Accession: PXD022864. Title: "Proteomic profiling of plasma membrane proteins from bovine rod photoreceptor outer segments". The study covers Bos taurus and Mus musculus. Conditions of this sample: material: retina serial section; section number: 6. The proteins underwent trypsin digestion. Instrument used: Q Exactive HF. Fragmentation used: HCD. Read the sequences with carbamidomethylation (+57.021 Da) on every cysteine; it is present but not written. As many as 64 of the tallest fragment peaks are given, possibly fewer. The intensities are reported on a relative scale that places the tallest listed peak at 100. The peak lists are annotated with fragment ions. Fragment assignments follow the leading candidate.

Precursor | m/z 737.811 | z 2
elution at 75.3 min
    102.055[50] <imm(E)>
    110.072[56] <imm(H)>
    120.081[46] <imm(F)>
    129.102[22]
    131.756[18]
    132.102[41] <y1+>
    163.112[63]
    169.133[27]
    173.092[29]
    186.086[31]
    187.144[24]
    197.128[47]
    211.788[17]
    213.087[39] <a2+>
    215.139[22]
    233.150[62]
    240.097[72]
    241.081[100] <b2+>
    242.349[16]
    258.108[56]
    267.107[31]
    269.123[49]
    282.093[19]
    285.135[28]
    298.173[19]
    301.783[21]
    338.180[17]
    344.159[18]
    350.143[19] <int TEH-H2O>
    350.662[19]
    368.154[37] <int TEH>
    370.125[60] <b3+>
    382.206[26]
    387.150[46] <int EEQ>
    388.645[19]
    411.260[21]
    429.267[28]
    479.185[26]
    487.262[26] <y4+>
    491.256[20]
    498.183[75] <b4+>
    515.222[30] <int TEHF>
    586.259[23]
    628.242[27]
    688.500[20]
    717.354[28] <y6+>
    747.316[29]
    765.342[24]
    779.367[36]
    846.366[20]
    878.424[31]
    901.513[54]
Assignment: (pyro)-QEEQMETEHFAL
Certainty: near certain, 99%
Modifications: cyclisation to pyroglutamate on the N-terminus | Calculated monoisotopic mass: 1473.6082 Da | Cleavages seen: 6 of 11 | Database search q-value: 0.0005 | Precursor neutral mass: 1473.607 Da